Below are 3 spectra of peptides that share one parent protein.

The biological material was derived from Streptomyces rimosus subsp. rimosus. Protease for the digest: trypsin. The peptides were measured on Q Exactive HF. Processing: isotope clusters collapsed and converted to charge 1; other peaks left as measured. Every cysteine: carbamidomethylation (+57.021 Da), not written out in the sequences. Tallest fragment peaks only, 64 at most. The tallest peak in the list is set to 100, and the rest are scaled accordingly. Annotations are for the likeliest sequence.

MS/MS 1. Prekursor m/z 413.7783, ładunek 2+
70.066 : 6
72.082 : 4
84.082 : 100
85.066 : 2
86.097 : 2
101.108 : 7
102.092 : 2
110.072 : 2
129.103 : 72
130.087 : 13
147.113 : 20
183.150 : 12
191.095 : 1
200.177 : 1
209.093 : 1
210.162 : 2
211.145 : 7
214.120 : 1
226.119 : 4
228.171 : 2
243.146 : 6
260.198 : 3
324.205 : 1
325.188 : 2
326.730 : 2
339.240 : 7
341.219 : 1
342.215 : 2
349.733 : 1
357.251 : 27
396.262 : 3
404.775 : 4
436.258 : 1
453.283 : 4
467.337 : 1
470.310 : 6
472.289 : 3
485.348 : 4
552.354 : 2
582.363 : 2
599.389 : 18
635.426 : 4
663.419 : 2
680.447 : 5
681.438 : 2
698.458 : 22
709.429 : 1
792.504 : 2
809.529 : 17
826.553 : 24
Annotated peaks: y1 147.113; y2 260.198; y3 357.251; y4 485.348; y5 599.389; y6 698.458; y6^2+ 349.733; b2 228.171; b3 342.215; b4 470.310; b6 680.447; y1-H2O 129.103; y1-NH3 130.087; y3-H2O 339.240; y4-H2O 467.337; y5-NH3 582.363; y6-NH3 681.438; y6-NH3^2+ 341.219; b2-H2O 210.162; b2-NH3 211.145; b3-H2O 324.205; b3-NH3 325.188; b4-NH3 453.283; b6-NH3 663.419; a1 101.108; a2 200.177; p-H2O^2+ 404.775; p 826.553; Imm-P 70.066; Imm-V 72.082; Imm-K-NH3 84.082; Imm-L/I 86.097
Likeliest peptide: KVNKPLK, very high

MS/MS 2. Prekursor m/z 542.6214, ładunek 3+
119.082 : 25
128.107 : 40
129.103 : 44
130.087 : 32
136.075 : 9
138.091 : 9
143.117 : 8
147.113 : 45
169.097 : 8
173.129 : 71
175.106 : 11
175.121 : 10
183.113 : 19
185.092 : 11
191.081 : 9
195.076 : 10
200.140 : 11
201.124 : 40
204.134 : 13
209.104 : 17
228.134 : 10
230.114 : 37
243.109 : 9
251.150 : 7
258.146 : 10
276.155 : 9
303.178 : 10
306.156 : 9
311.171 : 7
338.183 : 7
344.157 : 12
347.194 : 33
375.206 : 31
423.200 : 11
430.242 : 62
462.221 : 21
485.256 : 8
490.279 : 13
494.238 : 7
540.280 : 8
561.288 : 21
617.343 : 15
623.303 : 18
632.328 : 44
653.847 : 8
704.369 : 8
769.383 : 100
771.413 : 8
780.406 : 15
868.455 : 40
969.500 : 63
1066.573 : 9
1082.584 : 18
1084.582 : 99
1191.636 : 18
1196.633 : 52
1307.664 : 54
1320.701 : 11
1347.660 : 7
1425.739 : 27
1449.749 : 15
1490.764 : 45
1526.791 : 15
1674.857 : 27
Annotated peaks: y1 147.113; y2 276.155; y3 347.194; y4 462.221; y5 561.288; y6 632.328; y7 769.383; y8 868.455; y9 969.500; y9^2+ 485.256; y10 1082.584; y11 1196.633; y13 1425.739; y14 1526.791; b2 201.124; y1-H2O 129.103; y1-NH3 130.087; y2-H2O 258.146; y12-NH3 1307.664; y12-H2O^2+ 653.847; y13-H2O^2+ 704.369; b2-H2O 183.113; a2 173.129; int. NL-CO 200.140; int. HA 209.104; int. NL 228.134; int. TQ 230.114; int. QN 243.109; int. TVH 338.183; int. TQN 344.157; int. HAVD 423.200
Likeliest peptide: VTTQNLTVHAVDAEK, very high

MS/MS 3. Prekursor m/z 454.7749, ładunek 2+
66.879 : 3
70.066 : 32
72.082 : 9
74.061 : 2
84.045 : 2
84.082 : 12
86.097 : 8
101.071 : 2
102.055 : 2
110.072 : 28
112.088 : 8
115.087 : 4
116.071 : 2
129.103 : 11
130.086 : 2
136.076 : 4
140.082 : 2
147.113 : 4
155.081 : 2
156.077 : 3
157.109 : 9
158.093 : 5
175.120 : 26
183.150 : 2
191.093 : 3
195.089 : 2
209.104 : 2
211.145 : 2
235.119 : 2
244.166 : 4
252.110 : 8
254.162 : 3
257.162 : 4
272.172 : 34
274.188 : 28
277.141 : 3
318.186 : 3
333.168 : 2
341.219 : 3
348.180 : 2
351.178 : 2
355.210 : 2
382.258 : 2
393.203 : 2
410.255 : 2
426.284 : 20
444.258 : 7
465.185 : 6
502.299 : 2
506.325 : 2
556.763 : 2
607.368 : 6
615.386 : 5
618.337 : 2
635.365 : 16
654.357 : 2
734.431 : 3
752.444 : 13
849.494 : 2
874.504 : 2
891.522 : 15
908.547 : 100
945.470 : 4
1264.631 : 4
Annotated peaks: y1 175.120; y2 274.188; y4 502.299; y5 615.386; y6 752.444; b4 506.325; b5 635.365; b5^2+ 318.186; b6 734.431; y1-H2O 157.109; y1-NH3 158.093; y2-NH3 257.162; b2-NH3 277.141; b5-NH3 618.337; a5 607.368; p 908.547; Imm-V 72.082; Imm-E-H2O 84.045; Imm-L/I 86.097; Imm-E 102.055; Imm-H 110.072; Imm-R-NH3 112.088
Likeliest peptide: RHLVEVR, very high

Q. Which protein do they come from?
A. Large ribosomal subunit protein uL3 (rplC, A0ABY3Z5R3).

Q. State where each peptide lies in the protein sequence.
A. KVNKPLK (63-69), RHLVEVR (81-87), VTTQNLTVHAVDAEK (174-188).

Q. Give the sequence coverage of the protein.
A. 29 of 214 amino acid residues (14%).